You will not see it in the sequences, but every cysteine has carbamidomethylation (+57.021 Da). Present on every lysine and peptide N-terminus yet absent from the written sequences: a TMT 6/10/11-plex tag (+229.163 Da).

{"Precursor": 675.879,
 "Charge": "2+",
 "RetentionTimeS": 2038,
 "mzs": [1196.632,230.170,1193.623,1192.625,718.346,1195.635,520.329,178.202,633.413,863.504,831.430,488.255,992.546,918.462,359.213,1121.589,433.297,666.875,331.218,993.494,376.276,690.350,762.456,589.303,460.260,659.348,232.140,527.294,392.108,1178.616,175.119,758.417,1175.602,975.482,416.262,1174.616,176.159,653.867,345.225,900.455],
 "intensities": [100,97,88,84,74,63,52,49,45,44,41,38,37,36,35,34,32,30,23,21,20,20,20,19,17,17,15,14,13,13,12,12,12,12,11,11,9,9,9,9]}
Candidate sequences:
  EETELSGK (99%)
Modifications: only the fixed ones
Molecular formula: C52[13C]8H101N11[15N]2O21
Matched intensity: 54%
Cleavages seen: 7 of 7
Source protein: Spliceosome associated factor 3, U4/U6 recycling protein (Sart3, Q9JLI8)
Neutral mass: 1349.743 Da
Order not fixed by the main ion series: none
Assignments: 376.276 y1, 433.297 y2, 520.329 y3, 633.413 y4, 762.456 y5, 863.504 y6, 992.546 y7, 359.213 b1, 488.255 b2, 589.303 b3, 718.346 b4, 831.430 b5, 918.462 b6, 975.482 b7, 900.455 b6-H2O, 331.218 a1, 460.260 a2, 690.350 a4, 666.875 parent-H2O++, 230.170 cleaved tag

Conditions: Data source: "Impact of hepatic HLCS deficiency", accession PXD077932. The biological source of the sample is Mus musculus. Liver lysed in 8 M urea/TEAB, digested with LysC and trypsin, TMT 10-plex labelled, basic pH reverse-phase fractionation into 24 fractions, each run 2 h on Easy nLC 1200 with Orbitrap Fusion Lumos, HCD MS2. Conditions of this sample: run type: fraction series; material: liver; genotype: Hlcs floxed; time: 24 h fasted; tmt mix: eGFP-injected control and iCre-injected Hlcs liver knockout; fraction: 11. Proteins were proteolysed with trypsin. Acquisition: HCD on Orbitrap Fusion Lumos.